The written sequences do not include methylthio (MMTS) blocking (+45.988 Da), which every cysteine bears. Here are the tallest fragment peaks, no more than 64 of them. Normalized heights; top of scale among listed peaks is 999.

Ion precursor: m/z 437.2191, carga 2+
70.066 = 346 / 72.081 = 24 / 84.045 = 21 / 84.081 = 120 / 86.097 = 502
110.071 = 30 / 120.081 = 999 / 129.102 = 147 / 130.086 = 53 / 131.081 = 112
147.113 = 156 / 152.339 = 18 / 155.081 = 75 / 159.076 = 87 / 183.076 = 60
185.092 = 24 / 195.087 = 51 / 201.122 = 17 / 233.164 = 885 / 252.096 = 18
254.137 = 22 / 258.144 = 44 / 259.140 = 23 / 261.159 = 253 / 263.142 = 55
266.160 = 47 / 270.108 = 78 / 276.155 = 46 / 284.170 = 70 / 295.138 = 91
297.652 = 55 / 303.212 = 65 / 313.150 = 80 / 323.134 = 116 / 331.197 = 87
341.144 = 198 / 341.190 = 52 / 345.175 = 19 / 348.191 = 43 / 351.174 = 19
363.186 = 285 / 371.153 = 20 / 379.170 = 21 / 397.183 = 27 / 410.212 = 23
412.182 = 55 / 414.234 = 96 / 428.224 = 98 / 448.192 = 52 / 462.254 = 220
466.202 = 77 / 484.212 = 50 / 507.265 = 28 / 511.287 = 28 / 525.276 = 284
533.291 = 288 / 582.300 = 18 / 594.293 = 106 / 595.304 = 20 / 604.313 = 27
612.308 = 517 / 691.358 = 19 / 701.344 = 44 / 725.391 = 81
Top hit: [Gln->pyro-Glu]-QASAAVSEK, high
PTMs: cyclisation to pyroglutamate on the N-terminus
Formula: C36H60N10O15
Precursor error: -0.4 ppm
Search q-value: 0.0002
Protein's organism: Saccharomyces cerevisiae
Stretches of unproven order: Q1-A2
Peaks accounted for: {"147.113": "y1", "276.155": "y2", "363.186": "y3", "462.254": "y4", "533.291": "y5", "691.358": "y7", "183.076": "b2", "270.108": "b3", "341.144": "b4", "412.182": "b5", "129.102": "y1-H2O", "130.086": "y1-NH3", "258.144": "y2-H2O", "345.175": "y3-H2O", "252.096": "b3-H2O", "323.134": "b4-H2O", "84.045": "a1", "155.081": "a2", "313.150": "a4", "72.081": "V immonium", "84.081": "K-NH3 immonium"}
Apparently also in the isolation window: KADVPPPSADPSK (3+, m/z 436.90): y3 331.197, b4 414.234, b5 511.287, y7 701.344

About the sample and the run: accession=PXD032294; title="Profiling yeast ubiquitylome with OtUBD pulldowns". Organism: Saccharomyces cerevisiae. Sample conditions: material: whole cell lysate, affinity pulldown eluate; medium: YPD; time: mid-exponential phase. Peptides were generated by digestion with trypsin. Instrument: Q Exactive.